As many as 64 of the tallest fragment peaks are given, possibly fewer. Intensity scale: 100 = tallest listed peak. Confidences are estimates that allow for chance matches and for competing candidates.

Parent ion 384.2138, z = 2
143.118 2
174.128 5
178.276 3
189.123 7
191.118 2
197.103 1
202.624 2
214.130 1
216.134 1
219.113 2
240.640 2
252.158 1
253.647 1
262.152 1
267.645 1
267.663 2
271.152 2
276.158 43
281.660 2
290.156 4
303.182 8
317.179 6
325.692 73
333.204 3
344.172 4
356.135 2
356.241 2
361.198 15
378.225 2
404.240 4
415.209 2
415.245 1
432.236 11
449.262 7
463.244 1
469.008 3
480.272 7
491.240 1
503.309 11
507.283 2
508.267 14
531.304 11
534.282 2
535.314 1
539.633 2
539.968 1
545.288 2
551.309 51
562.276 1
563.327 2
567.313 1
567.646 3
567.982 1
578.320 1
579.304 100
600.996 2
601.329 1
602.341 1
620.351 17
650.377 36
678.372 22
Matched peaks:
m/z 189.12: y2+
m/z 563.33: y5+
m/z 620.35: y6+
m/z 361.20: b3+
m/z 508.27: b4+
m/z 579.30: b5+
m/z 290.16: b5++
m/z 678.37: b6+
m/z 344.17: b3-NH3+
m/z 491.24: b4-NH3+
m/z 562.28: b5-NH3+
m/z 333.20: a3+
m/z 480.27: a4+
m/z 551.31: a5+
m/z 650.38: a6+
m/z 432.24: int GRFA
Peptide: FGRFAVA
Conf.: 0.99
Runners-up: none found
Modifications: none; Chemical formula: C37H54N10O8; Theoretical neutral mass: 766.4126 Da; Precursor mass error: +0.6 ppm; Matched intensity: 56%; Backbone bonds with an ion: 6 of 6; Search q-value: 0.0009; Species: Homo sapiens; Cleavage: one end was not made by the enzyme; Stretches of unproven order: none

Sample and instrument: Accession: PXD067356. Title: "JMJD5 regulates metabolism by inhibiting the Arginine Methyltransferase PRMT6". The study covers Homo sapiens and Mus musculus. Experimental condition: genotype: JMJD5 catalytically dead mutant. The digest was prepared with trypsin. MS/MS on Orbitrap Fusion Lumos, fragmentation by HCD.